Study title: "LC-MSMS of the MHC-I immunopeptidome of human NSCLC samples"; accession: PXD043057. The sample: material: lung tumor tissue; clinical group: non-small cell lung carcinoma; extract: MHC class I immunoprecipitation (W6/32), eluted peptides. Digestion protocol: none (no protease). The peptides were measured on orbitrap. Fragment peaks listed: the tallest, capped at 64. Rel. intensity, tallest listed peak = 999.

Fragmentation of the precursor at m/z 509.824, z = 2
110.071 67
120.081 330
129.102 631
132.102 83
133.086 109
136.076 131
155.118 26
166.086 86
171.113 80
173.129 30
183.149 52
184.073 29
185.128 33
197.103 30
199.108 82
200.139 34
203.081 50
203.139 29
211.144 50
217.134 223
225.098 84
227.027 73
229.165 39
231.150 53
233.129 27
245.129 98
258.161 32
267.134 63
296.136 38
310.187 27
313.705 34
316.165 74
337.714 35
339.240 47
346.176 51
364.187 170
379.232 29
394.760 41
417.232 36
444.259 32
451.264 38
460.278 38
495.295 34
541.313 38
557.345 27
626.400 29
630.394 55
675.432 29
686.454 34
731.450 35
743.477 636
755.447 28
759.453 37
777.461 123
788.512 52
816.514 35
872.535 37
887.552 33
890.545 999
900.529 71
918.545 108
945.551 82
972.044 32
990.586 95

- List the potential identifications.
  * KFGLRTIAL, firm

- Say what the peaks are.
  120.081 is Imm-F, 132.102 is y1+, 185.128 is y2-H2O+, 203.139 is y2+, 258.161 is b2-H2O+, 316.165 is b3-NH3+, 686.454 is y6+, 743.477 is y7+, 788.512 is a7+, 816.514 is b7+, 872.535 is y8-H2O+, 887.552 is b8+, 890.545 is y8+

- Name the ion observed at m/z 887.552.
  m/z 887.552: b8+, the first 8 residues (KFGLRTIA), charge 1+.